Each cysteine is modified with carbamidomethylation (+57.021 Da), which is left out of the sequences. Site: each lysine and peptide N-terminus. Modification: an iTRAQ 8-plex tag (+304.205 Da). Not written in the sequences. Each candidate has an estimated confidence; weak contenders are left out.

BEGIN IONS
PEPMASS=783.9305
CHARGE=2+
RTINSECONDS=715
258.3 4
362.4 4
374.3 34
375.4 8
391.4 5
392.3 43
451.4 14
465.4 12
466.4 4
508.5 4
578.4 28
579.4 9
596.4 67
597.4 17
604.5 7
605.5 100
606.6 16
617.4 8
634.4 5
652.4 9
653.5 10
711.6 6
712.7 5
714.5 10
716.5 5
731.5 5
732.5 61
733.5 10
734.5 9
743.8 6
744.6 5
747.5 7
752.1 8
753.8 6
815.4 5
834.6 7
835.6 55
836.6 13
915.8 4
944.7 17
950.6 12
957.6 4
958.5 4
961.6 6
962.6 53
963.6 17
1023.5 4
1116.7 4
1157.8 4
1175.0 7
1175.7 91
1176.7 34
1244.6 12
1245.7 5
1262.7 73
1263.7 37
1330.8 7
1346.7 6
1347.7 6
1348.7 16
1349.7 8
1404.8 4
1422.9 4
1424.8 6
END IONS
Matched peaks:
451.4 y1
508.5 y2
605.5 y3
734.5 y4
835.6 y5
950.6 y6
1175.7 y8
392.3 b1
617.4 b3
732.5 b4
962.6 b6
1116.7 b8
716.5 y4-H2O
1157.8 y8-H2O
714.5 b4-H2O
815.4 b5-H2O
944.7 b6-H2O
606.6 y3 isotope
733.5 b4 isotope
836.6 y5 isotope
963.6 b6 isotope
1176.7 y8 isotope
Shortlist:
1. SPQDTEPGK, very strong, 99%
Modified residues: only the fixed ones | Molecular formula: C53[13C]14H111N17[15N]2O23 | Theoretical neutral mass: 1565.8511 Da | Mass error: -2.9 ppm | Backbone bonds with an ion: 7 of 8 | Protein match: Prostate androgen-regulated mucin-like protein 1 homolog (Parm1, Q6P9X9) | Protein positions: 211-219 | Measured neutral mass: 1565.846 Da | Order taken from the database: P2-Q3

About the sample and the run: Taxonomy: Rattus rattus. Conditions of this sample: material: INS-1E insulinoma cells; strain: INS-1E. Peptides were produced with trypsin as the protease. Instrument used: LTQ Orbitrap Velos. Fragmentation used: CID. Fragment m/z values are accurate only to about 0.5.